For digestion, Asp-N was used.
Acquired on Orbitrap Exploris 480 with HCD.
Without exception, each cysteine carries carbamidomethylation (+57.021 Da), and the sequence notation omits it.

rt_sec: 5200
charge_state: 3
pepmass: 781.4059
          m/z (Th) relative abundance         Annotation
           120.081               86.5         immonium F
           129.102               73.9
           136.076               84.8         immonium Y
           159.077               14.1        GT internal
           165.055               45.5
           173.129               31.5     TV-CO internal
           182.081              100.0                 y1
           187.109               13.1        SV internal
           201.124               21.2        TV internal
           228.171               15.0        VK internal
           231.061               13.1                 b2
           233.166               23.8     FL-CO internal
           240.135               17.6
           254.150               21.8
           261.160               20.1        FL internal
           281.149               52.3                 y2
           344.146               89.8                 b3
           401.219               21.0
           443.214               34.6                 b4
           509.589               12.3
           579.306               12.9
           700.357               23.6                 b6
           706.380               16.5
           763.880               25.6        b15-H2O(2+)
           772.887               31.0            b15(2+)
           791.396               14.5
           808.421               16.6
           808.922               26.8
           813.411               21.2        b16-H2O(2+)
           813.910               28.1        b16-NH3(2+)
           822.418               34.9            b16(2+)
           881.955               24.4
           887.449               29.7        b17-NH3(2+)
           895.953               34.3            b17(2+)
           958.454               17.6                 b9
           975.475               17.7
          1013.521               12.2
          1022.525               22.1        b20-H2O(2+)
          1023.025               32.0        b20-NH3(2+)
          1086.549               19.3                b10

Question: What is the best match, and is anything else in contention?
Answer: DDIVKEGSNKVGTNSVFLGTVY (90%)